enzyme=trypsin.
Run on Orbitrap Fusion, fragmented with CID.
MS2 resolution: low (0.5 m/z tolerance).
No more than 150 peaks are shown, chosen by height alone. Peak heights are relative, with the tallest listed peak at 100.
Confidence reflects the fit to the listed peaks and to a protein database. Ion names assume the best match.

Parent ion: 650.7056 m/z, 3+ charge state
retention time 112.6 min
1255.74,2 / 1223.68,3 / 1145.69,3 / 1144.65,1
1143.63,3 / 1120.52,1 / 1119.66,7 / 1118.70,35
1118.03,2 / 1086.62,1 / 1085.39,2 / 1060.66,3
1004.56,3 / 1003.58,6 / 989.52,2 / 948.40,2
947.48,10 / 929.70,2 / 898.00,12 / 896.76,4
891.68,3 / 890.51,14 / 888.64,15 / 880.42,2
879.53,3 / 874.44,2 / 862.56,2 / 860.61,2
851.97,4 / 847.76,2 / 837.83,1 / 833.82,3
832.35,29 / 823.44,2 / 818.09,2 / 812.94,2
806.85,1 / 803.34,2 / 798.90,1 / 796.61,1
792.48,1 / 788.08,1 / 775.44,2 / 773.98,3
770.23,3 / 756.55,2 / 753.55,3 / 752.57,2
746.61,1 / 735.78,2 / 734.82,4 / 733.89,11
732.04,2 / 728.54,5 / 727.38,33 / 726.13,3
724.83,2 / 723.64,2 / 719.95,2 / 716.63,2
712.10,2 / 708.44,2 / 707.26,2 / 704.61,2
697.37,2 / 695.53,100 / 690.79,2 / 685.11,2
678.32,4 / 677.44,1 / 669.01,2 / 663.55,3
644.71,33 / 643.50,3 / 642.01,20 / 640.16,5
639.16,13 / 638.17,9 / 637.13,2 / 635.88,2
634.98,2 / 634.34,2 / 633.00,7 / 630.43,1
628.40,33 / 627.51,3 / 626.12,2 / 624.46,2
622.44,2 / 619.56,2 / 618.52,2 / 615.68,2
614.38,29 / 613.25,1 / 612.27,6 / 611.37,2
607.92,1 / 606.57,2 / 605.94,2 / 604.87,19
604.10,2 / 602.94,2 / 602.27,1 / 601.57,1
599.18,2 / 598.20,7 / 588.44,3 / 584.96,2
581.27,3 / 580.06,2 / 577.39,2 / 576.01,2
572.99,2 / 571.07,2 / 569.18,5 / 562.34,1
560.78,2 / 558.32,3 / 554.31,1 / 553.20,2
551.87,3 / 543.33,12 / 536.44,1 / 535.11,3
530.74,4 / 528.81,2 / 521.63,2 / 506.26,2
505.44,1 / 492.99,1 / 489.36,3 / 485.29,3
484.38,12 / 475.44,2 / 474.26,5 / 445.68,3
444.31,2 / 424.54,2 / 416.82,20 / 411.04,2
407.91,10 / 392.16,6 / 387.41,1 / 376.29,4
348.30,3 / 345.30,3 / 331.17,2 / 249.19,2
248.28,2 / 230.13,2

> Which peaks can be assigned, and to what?
- 484.38: y4
- 695.53: y6
- 416.82: y7++
- 947.48: y8
- 474.26: y8++
- 1060.66: y9
- 1223.68: y10
- 345.30: b1
- 444.31: b2
- 543.33: b3
- 614.38: b4
- 727.38: b5
- 890.51: b6
- 1003.58: b7
- 1118.70: b8
- 628.40: b9++
- 733.89: b11++
- 888.64: b14++
- 832.35: y7 or b13++
- 644.71: precursor-H2O+++
- 485.29: y4 isotope
- 728.54: b5 isotope
- 891.68: b6 isotope
- 948.40: y8 isotope
- 1004.56: b7 isotope
- 1119.66: b8 isotope

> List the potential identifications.
(+229.16)-DVVAIYLDHPNPVIR (prob. 99%)

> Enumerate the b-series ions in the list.
b1, b2, b3, b4, b5, b6, b7, b8, b9, b11 and b14.

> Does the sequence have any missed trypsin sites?
No.

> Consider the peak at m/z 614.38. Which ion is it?
m/z 614.38, ion b4, the first 4 residues (DVVA), charge 1+.

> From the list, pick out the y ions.
y4, y6, y7, y8, y9 and y10.